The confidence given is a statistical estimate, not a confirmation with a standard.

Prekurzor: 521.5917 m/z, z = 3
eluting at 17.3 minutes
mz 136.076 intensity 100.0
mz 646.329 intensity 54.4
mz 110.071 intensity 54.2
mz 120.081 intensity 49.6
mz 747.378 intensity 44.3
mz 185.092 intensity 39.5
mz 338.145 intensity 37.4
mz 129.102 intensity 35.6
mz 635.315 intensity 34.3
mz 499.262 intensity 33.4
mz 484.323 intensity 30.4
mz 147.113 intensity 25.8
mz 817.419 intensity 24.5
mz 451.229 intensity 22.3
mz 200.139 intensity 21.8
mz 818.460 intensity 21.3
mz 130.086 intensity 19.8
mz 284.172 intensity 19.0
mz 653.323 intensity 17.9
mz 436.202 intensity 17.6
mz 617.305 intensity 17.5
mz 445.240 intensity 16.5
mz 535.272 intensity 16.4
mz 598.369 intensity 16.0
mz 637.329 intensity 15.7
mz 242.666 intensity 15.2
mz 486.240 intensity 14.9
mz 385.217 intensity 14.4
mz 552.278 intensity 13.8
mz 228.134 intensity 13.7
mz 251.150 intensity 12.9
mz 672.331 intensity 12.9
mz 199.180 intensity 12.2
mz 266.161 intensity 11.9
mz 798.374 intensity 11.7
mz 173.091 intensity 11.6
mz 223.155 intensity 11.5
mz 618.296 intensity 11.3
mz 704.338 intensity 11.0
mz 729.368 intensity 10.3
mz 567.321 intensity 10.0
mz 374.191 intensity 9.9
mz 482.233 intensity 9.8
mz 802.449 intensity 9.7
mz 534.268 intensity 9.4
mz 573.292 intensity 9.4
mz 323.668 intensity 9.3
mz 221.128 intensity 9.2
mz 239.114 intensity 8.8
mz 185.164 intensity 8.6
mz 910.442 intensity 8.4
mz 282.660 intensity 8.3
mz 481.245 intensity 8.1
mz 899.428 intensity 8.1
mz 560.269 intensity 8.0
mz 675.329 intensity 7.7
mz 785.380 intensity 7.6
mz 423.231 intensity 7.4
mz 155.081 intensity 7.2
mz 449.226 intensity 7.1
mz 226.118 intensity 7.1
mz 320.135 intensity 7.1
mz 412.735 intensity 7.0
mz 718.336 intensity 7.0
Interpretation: AEHITTYTFNTHK
Estimated probability: 0.99
Runners-up: n/a
Mods: none; Monoisotopic mass: 1561.7525 Da; Precursor error: +0.5 ppm; Explained intensity: 62%; Measured neutral mass: 1561.753 Da; Order not fixed by the main ion series: A1-H3
Marked peaks: 110.071: immonium H, 120.081: immonium F, 129.102: y1-H2O, 130.086: y1-NH3, 136.076: immonium Y, 147.113: y1, 173.091: a2, 223.155: internal HI-CO, 226.118: b4²⁺, 239.114: internal TH, 251.150: internal HI, 266.161: y2-H2O, 284.172: y2, 320.135: b3-H2O, 323.668: y5²⁺, 338.145: b3, 374.191: y6²⁺, 385.217: y3, 451.229: b4, 482.233: y4-NH3, 499.262: y4, 534.268: b5-H2O, 552.278: b5, 635.315: b6-H2O, 646.329: y5, 653.323: b6, 729.368: y6-H2O, 747.378: y6, 798.374: b7-H2O, 899.428: b8-H2O, 910.442: y7

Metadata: Organism(s): Homo sapiens. Recorded for this sample: run type: fraction series; strain: Hep3B; material: cells; health: hepatocellular carcinoma; method: Q Exactive, data-dependent LC-MS/MS; fraction: fraction 4. Note that fragmentation was by HCD.